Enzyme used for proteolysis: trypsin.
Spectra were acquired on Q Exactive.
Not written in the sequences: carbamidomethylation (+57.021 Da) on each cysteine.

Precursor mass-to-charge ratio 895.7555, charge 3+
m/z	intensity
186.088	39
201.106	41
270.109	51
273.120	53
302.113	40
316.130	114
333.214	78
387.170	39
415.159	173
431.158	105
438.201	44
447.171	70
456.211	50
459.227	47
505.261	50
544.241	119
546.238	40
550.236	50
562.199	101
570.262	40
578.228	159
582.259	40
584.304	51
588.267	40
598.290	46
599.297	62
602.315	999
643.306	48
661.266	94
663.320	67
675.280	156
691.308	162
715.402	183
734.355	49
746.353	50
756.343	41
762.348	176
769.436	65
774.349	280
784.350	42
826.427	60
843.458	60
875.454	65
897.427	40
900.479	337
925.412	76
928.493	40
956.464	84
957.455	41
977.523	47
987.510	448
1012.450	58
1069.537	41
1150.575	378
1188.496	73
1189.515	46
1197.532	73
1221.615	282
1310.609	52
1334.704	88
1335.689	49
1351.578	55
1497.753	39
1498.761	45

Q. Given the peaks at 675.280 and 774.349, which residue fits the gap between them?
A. Gap 99.069: valine (V), residue mass 99.068.

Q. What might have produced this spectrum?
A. LDWEMVPMGEYLAYSGQLPGDSVK 99%

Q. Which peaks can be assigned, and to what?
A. 333.21 -> y3+; 505.26 -> y5+; 602.32 -> y6+; 715.40 -> y7+; 843.46 -> y8+; 900.48 -> y9+; 987.51 -> y10+; 1150.58 -> y11+; 1221.62 -> y12+; 1334.70 -> y13+; 1497.75 -> y14+; 956.46 -> y18++; 544.24 -> b4+; 675.28 -> b5+; 774.35 -> b6+; 1351.58 -> b11+; 584.30 -> y6-H2O+; 826.43 -> y8-NH3+; 756.34 -> b6-H2O+; 746.35 -> a6+; 186.09 -> int GQ; 270.11 -> int PGD; 273.12 -> int SGQ; 302.11 -> int DW; 316.13 -> int WE; 431.16 -> int DWE; 447.17 -> int WEM; 456.21 -> int PGDSV; 546.24 -> int WEMV; 562.20 -> int DWEM; 578.23 -> int PMGEY; 691.31 -> int PMGEYL; 1498.76 -> y14+ 13C

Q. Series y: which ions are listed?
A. y3, y5, y6, y7, y8, y9, y10, y11, y12, y13, y14 and y18.

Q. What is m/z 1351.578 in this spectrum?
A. You are looking at b11+ at m/z 1351.578, which corresponds to the first 11 residues (LDWEMVPMGEY), charge 1+.